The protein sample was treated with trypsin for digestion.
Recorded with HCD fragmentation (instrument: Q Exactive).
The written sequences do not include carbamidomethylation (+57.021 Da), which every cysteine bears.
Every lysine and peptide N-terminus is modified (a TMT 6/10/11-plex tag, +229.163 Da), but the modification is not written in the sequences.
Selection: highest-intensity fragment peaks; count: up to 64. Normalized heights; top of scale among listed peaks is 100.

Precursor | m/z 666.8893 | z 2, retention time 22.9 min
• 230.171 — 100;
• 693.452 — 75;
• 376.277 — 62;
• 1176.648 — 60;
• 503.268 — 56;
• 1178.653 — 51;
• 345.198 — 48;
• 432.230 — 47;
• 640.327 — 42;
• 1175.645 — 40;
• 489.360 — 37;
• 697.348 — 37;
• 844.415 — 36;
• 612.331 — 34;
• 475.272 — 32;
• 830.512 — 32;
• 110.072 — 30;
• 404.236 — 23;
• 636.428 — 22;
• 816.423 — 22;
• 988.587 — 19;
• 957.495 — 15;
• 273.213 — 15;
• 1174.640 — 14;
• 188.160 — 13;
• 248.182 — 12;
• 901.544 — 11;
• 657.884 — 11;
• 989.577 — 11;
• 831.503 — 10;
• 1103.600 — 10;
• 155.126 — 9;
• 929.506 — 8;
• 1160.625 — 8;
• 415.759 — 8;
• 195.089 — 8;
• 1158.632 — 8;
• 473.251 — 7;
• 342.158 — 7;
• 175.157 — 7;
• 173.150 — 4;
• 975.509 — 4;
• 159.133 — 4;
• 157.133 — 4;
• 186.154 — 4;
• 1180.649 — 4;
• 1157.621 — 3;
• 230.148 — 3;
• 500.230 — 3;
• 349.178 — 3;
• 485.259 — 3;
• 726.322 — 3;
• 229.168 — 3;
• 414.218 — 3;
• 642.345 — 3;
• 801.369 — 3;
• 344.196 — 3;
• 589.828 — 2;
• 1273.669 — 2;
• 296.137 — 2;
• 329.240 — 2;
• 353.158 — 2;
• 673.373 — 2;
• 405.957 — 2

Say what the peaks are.
376.277 is y1 +K; 489.360 is y2 +L; 636.428 is y3 +F; 693.452 is y4 +G; 830.512 is y5 +H; 415.759 is y5 2+; 901.544 is y6 +A; 988.587 is y7 +S; 345.198 is b1 +D; 432.230 is b2 +S; 503.268 is b3 +A; 640.327 is b4 +H; 697.348 is b5 +G; 349.178 is b5 2+; 844.415 is b6 +F; 957.495 is b7 +L; 414.218 is b2-H2O; 485.259 is b3-H2O; 404.236 is a2; 475.272 is a3; 612.331 is a4; 816.423 is a6; 929.506 is a7; 657.884 is precursor-H2O 2+; 195.089 is internal-HG; 296.137 is internal-SAH; 342.158 is internal-HGF; 353.158 is internal-SAHG; 110.072 is imm. H; 230.171 is tag ion

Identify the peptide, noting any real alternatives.
DSAHGFLK, probability 0.99

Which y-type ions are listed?
y1, y2, y3, y4, y5, y6 and y7.